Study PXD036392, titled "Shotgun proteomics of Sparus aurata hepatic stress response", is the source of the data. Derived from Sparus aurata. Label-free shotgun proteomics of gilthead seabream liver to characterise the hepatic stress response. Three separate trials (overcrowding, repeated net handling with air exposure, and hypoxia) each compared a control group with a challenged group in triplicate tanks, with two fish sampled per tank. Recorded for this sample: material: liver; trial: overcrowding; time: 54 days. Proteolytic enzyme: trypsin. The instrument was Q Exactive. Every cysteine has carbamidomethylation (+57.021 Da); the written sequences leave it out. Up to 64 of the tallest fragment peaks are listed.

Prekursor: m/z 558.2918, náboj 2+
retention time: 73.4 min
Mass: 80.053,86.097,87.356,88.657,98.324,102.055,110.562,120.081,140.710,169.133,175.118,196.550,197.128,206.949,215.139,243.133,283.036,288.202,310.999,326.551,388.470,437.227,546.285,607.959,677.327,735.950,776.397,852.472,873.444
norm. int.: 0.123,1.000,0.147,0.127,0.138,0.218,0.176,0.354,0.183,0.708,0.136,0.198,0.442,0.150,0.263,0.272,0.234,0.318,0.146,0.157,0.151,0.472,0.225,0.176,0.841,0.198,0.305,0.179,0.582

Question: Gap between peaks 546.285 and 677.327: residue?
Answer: The peaks are 131.042 apart, matching methionine (M) with residue mass 131.040.

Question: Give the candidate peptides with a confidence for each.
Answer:
#1 LEPVMEELR	confident

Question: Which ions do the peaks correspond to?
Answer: 86.097 = imm(L/I); 677.327 = y5; 169.133 = PV-CO internal; 873.444 = y7; 437.227 = y7²⁺; 197.128 = PV internal; 288.202 = y2; 776.397 = y6; 243.133 = b2; 215.139 = a2; 546.285 = y4; 102.055 = imm(E); 175.118 = y1

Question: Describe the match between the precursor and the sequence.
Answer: m/z calculated: 558.2919. Resulting error: -0.2 ppm.

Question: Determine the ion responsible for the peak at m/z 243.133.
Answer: That's b2 at m/z 243.133, in other words the first 2 residues (LE), charge 1+.

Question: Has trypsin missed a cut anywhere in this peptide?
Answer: No, none.